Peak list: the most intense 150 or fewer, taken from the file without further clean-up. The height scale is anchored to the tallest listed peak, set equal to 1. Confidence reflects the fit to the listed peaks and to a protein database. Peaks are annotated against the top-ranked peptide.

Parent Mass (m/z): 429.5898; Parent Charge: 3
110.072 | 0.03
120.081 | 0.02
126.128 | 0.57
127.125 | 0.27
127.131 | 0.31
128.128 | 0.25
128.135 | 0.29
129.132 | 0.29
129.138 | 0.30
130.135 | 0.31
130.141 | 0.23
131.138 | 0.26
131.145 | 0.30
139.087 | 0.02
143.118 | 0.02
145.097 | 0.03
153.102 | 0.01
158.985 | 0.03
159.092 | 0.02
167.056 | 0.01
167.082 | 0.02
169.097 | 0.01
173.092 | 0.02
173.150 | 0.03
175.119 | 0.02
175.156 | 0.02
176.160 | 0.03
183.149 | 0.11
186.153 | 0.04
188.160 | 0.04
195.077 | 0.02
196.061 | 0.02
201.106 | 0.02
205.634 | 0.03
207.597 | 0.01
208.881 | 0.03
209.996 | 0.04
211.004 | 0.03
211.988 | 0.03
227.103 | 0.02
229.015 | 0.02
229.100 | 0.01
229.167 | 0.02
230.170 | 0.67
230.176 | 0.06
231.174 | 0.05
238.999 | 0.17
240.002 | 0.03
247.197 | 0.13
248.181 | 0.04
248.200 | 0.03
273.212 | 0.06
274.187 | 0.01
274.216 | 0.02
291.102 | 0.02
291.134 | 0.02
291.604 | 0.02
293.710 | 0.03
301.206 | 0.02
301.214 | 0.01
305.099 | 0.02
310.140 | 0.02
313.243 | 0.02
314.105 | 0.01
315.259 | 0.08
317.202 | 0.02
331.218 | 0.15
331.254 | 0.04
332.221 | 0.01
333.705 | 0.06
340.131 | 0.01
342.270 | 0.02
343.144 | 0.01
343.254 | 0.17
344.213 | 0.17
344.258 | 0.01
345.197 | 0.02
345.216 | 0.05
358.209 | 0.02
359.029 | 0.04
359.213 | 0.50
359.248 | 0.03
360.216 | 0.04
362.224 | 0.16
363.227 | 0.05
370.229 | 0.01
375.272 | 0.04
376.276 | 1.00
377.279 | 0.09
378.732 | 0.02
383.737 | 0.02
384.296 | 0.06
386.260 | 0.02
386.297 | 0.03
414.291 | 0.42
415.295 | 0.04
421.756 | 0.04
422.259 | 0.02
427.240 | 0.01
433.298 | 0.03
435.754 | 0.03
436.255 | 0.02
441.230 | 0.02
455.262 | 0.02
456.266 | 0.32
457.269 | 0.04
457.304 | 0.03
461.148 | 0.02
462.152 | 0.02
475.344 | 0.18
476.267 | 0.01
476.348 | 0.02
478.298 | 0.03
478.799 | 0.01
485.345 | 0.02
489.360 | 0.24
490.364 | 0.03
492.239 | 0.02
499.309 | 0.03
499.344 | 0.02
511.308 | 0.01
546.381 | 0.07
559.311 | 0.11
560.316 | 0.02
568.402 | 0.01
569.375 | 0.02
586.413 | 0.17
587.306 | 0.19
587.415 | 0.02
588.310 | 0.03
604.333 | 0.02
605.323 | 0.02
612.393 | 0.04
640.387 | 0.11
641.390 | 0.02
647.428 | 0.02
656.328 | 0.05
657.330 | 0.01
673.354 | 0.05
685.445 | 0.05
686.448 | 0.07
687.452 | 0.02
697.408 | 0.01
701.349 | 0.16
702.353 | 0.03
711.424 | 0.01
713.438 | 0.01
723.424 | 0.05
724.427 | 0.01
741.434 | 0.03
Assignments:
* 376.276 = y1
* 489.360 = y2
* 586.413 = y3
* 293.710 = y3++
* 359.213 = b1
* 456.266 = b2
* 587.306 = b3
* 701.349 = b4
* 359.248 = y1-NH3
* 568.402 = y3-H2O
* 331.218 = a1
* 559.311 = a3
* 673.354 = a4
* 343.144 = internal-PMN
* 230.170 = intact tag
* 126.128 = reporter ion
* 127.125 = reporter ion
* 127.131 = reporter ion
* 128.128 = reporter ion
* 128.135 = reporter ion
* 129.132 = reporter ion
* 129.138 = reporter ion
* 130.135 = reporter ion
* 130.141 = reporter ion
* 131.138 = reporter ion
* 131.145 = reporter ion
* 231.174 = intact tag isotope
* 332.221 = a1 isotope
* 360.216 = b1 isotope
* 377.279 = y1 isotope
* 457.269 = b2 isotope
* 490.364 = y2 isotope
* 560.316 = a3 isotope
* 587.415 = y3 isotope
* 588.310 = b3 isotope
* 702.353 = b4 isotope
Putative peptide: [+229.1629]-EPMNPIK[+229.1629]
Match probability: 0.98
PTMs: a TMT 6/10/11-plex tag on the N-terminus and a TMT 6/10/11-plex tag on K7
Molecular formula: C52[13C]8H101N11[15N]2O15S
Matched intensity: 63%
From protein: Inorganic pyrophosphatase 2, mitochondrial (PPA2, Q9H2U2)
Location: 112-118
Precursor neutral mass: 1285.748 Da
Residues whose order the peaks leave open: none

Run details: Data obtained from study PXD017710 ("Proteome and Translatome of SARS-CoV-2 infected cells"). Sample species: Homo sapiens. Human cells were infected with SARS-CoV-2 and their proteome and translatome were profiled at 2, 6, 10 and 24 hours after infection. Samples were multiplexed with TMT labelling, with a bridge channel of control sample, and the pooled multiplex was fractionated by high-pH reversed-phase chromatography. Digestion enzyme: trypsin. Instrument: Q Exactive HF (fragmentation by HCD).